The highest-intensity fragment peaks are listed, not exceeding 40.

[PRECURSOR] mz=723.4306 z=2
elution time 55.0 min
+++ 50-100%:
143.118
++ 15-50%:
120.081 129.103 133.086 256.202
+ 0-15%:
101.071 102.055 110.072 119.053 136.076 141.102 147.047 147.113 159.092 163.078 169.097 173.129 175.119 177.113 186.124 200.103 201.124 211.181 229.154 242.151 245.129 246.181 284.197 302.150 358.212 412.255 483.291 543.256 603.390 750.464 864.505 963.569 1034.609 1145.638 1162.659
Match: (+57.02)-ILQAVNFPFLVK, 70%; else something else, 30%
Precursor neutral mass: 1444.847 Da
Assigned peaks: y1 at 147.113; y2 at 246.181; y5 at 603.390; y6 at 750.464; y7 at 864.505; y8 at 963.569; y9 at 1034.609; y10 at 1162.659; b2 at 284.197; b3 at 412.255; b4 at 483.291; y1-H2O at 129.103; y2-NH3 at 229.154; y10-NH3 at 1145.638; a1 at 143.118; a2 at 256.202; int. QA at 200.103; int. LQ at 242.151; int. FP at 245.129; int. PFL at 358.212; imm. Q at 101.071; imm. F at 120.081

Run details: Experimental condition: material: lung. The proteins underwent trypsin digestion. Fragmentation method: HCD.